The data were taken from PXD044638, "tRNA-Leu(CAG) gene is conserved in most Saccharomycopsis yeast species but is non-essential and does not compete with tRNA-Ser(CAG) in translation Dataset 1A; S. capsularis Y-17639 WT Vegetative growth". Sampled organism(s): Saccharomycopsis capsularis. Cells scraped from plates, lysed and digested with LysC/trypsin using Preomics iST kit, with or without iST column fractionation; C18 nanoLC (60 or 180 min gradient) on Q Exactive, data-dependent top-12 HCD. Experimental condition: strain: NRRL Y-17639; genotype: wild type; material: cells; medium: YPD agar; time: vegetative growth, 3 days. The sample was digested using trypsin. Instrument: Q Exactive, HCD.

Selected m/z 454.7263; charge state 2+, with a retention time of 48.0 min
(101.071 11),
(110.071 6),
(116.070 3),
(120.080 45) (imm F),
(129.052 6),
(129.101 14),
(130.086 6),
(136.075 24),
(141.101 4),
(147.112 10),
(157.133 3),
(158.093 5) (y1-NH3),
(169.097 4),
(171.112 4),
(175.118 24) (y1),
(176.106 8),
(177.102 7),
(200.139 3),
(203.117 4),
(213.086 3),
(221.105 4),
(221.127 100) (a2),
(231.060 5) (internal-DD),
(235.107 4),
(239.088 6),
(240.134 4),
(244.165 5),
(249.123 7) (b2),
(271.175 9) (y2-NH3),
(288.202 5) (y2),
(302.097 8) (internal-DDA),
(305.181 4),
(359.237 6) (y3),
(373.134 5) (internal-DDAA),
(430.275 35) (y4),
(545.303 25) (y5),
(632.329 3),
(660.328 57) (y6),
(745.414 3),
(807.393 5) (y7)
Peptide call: TFDDAALR
Certainty: 0.99
Elemental formula: C39H61N11O14; Share of listed intensity explained: 69%; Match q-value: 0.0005; Stretches of unproven order: none